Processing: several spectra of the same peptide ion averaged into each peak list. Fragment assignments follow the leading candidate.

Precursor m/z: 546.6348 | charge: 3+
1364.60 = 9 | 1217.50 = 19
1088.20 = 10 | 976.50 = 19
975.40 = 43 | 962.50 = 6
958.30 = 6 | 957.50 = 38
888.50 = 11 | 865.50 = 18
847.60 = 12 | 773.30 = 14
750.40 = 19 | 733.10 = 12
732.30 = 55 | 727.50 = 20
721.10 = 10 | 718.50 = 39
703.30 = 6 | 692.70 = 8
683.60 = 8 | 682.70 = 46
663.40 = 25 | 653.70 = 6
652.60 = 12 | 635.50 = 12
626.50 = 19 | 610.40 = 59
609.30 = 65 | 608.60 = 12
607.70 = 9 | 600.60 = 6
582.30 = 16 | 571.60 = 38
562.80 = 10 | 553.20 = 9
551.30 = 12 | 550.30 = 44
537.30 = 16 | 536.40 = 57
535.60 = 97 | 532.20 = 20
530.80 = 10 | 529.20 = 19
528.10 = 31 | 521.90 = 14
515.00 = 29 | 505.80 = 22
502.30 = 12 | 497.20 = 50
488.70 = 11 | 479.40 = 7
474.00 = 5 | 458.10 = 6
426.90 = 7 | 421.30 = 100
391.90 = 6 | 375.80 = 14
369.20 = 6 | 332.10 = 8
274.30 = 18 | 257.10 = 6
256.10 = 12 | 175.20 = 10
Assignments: 175.20 (y1), 274.30 (y2), 421.30 (y3), 550.30 (y4), 663.40 (y5), 332.10 (y5 2+), 750.40 (y6), 375.80 (y6 2+), 865.50 (y7), 515.00 (y8 2+), 571.60 (y9 2+), 635.50 (y11 2+), 727.50 (y13 2+), 256.10 (b3), 369.20 (b4), 497.20 (b6), 888.50 (b9), 975.40 (b10), 1217.50 (b12), 609.30 (b12 2+), 1364.60 (b13), 682.70 (b13 2+), 732.30 (b14 2+), 532.20 (y4-H2O), 505.80 (y8-H2O 2+), 626.50 (y11-H2O 2+), 718.50 (y13-H2O 2+), 957.50 (b10-H2O), 600.60 (b12-H2O 2+), 551.30 (y4 isotope), 976.50 (b10 isotope)
Rank 1: LAALGALYDSLEFVR
Estimated confidence: 0.99
Other candidates: none
Mods: none
Molecular formula: C76H120N18O22
Calculated monoisotopic mass: 1636.8825 Da
Bond coverage: 12 of 14
Order not shown by the fragments: L1-A2, G5-A6

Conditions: The biological material was derived from Schizosaccharomyces pombe. MS2 fragmentation method: CID. Fragment masses are of low resolution, good to about 0.5 m/z.